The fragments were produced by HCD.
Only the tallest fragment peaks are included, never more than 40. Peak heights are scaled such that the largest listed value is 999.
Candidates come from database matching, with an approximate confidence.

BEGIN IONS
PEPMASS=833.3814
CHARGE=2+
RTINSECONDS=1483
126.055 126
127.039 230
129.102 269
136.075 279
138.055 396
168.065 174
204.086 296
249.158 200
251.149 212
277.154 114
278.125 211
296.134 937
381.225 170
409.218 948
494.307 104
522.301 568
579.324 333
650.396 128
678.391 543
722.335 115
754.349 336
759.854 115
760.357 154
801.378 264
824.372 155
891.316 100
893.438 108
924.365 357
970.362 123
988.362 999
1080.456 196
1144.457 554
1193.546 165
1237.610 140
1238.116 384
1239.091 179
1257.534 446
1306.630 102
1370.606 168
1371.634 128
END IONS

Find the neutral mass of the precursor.
Neutral mass = 2 × (m/z − 1.00728) = 1664.748 Da.

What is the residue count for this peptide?
Residues: 16.

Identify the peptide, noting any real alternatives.
SAHLLGVPHDGM[Oxidation]GTEE (strong, 95%)

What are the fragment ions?
988.362 y9, 409.218 b4, 296.134 b3, 522.301 b5, 1144.457 y11, 678.391 b7, 1257.534 y12, 924.365 y9-CH4SO, 754.349 y14²⁺, 579.324 b6, 801.378 precursor-CH4SO²⁺, 251.149 int. HL, 278.125 b3-H2O, 1080.456 y11-CH4SO, 381.225 a4, 1370.606 y13, 1193.546 y12-CH4SO, 824.372 precursor-H2O²⁺, 760.357 b15²⁺ M+1, 1371.634 b14-H2O, 650.396 a7, 970.362 y9-H2O, 759.854 b15²⁺, 494.307 a5, 1306.630 y13-CH4SO, 891.316 y8

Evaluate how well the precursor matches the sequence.
theoretical_mz=833.3805; error=+1.1 ppm.

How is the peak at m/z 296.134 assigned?
At m/z 296.134: b3, corresponding to the first 3 residues (SAH), charge 1+.

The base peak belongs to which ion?
m/z 988.362 is assigned as y9, that is, the last 9 residues (PHDGMGTEE), charge 1+.